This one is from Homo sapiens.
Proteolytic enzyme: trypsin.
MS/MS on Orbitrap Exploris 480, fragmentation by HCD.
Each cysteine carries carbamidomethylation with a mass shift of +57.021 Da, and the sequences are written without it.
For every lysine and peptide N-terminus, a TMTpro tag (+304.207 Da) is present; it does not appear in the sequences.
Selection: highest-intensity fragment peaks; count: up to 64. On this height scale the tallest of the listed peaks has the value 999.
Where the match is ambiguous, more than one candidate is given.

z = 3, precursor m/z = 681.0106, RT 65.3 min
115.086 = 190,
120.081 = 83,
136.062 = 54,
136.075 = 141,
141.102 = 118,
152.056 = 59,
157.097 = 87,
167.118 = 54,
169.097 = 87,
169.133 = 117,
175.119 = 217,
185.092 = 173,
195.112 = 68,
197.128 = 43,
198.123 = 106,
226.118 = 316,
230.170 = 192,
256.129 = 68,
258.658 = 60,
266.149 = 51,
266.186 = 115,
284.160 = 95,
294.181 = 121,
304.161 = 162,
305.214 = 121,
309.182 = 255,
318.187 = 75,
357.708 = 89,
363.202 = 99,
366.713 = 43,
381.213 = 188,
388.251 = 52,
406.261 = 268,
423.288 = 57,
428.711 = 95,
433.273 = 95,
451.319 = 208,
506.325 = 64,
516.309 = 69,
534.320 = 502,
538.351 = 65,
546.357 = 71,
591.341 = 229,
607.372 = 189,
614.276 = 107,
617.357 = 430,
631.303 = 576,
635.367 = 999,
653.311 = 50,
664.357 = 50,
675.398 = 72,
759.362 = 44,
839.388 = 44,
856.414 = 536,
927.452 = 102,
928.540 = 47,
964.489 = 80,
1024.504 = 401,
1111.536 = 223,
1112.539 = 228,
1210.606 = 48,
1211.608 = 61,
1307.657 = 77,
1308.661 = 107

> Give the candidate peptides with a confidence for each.
QIESSDYDSSSSK 98%

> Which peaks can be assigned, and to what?
451.32 -> y1, 607.37 -> y3-H2O, 136.08 -> imm Y, 305.21 -> intact tag, 433.27 -> b1, 964.49 -> b6, 675.40 -> b3, 546.36 -> b2, 538.35 -> y2

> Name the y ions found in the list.
y1 and y2.

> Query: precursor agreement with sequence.
From the calculated m/z, 681.0121, an error of -2.2 ppm follows.